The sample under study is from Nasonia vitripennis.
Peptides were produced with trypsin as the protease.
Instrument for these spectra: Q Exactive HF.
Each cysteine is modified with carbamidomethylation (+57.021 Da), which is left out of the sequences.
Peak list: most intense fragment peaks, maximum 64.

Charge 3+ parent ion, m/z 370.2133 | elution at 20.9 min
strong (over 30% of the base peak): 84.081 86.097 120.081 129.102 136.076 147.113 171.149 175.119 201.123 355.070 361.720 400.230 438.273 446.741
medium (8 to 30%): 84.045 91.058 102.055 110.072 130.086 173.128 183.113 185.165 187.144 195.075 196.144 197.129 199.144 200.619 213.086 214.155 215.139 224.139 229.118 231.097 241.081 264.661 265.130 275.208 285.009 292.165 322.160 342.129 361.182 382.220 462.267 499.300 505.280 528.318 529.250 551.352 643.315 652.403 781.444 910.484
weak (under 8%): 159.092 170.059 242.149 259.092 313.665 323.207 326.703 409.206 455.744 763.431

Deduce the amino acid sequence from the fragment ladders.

Charge 3+ and m/z 370.2133 put the neutral mass of the precursor at 1107.618 Da.

We read the y series from the C-terminus, starting from water plus a proton (19.018):
y1 147.113: +128.095 = K
y2 275.208: +128.095 = K
y3 438.273: +163.065 = Y
y4 551.352: +113.079 = L/I
y5 652.403: +101.051 = T
y6 781.444: +129.041 = E
y7 910.484: +129.040 = E
Mass difference, last y ion to MH+: 198.14 = a mass that would fit V + V

The steps fix [198.14 Da]EETLYKK, where a mass stands for residues that they leave open. L is written for L/I.

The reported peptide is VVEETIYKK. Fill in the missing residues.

198.14: VV, 198.137 by calculation
Whole peptide: calculated 1107.618 Da, measured 1107.618.

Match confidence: firm
Annotated peaks:
84.045,E-H2O immonium
84.081,K-NH3 immonium
86.097,L/I immonium
102.055,E immonium
129.102,y1-H2O
130.086,y1-NH3
136.076,Y immonium
147.113,y1
171.149,a2
199.144,b2
275.208,y2
326.703,y5²⁺
382.220,y6-H2O²⁺
438.273,y3
446.741,y7-H2O²⁺
455.744,y7²⁺
505.280,y8²⁺
551.352,y4
652.403,y5
763.431,y6-H2O
781.444,y6
910.484,y7